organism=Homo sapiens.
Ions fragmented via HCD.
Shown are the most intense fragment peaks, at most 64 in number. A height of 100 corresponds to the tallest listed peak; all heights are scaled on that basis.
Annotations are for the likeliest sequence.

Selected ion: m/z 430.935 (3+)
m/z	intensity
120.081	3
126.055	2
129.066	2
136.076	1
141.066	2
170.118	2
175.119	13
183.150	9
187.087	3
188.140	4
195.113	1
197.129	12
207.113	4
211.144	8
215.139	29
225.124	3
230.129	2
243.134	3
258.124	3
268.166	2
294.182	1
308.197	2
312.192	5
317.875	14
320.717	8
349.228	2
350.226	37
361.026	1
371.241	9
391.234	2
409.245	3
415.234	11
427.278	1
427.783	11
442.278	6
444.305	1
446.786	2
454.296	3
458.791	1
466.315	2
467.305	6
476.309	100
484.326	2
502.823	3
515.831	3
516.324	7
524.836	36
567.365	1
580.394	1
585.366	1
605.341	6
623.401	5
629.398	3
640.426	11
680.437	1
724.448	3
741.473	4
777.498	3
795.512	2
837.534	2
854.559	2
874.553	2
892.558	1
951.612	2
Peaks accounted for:
- y1 +R, 175.119
- y3 +LR, 444.305
- y5 +PV, 640.426
- y5²⁺, 320.717
- y6 +T, 741.473
- y6²⁺, 371.241
- y7 +I, 854.559
- y7²⁺, 427.783
- y8 +P, 951.612
- y8²⁺, 476.309
- y8³⁺, 317.875
- y9²⁺ +P, 524.836
- y9³⁺, 350.226
- y3-NH3, 427.278
- y5-NH3, 623.401
- y6-NH3, 724.448
- y7-NH3, 837.534
- y8-H2O²⁺, 467.305
- y9-H2O²⁺, 515.831
- y9-NH3²⁺, 516.324
- PI-CO internal, 183.150
- PP internal, 195.113
- PV internal, 197.129
- PI internal, 211.144
- IT internal, 215.139
- PIT-H2O internal, 294.182
- PPI internal, 308.197
- PIT internal, 312.192
- PPIT internal, 409.245
- PVLR internal, 466.315
Sequence: KNPPITPVLRR (0.90)
PTMs: none; Molecular formula: C58H103N19O14; Intensity explained: 79%; Bonds covered: 7 of 10; Residues whose order the peaks leave open: K1-N2, P7-V8, L9-R10